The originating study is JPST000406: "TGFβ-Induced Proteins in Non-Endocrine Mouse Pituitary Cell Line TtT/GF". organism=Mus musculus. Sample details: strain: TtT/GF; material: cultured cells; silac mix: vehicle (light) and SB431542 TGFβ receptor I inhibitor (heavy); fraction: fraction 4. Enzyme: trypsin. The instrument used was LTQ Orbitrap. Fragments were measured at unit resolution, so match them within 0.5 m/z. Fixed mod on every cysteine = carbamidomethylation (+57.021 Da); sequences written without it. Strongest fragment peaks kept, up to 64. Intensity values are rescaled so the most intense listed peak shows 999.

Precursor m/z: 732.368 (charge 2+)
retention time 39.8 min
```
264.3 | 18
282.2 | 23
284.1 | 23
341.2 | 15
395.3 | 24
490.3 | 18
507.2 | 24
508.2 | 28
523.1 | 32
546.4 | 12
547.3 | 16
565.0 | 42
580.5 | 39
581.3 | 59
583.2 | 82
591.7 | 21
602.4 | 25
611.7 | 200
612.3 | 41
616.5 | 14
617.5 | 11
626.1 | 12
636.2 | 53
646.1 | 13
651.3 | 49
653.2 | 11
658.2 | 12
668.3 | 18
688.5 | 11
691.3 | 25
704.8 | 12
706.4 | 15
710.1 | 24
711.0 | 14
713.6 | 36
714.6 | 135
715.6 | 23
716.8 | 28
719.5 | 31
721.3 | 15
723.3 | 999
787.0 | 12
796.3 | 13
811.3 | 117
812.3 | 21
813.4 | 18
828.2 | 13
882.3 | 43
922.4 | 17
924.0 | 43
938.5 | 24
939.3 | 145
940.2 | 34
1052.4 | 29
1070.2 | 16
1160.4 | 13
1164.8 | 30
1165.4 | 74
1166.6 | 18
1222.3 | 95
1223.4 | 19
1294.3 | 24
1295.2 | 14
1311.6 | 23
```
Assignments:
| m/z | ion |
|---|---|
| 395.3 | y3 |
| 523.1 | y4 |
| 651.3 | y5 |
| 811.3 | y6 |
| 882.3 | y7 |
| 939.3 | y8 |
| 583.2 | y10(2+) |
| 1222.3 | y11 |
| 611.7 | y11(2+) |
| 653.2 | b7 |
| 507.2 | b5-H2O |
| 508.2 | b5-NH3 |
| 636.2 | b7-NH3 |
| 1052.4 | b10-NH3 |
| 723.3 | p-H2O(2+) |
| 812.3 | y6 isotope |
| 940.2 | y8 isotope |
| 1223.4 | y11 isotope |
Putative peptide: QLGPEGACQQLEK(+6.02), 99%
Chemical formula: C54[13C]6H100N18O22S
Intensity explained: 64%
Bond coverage: 8 of 12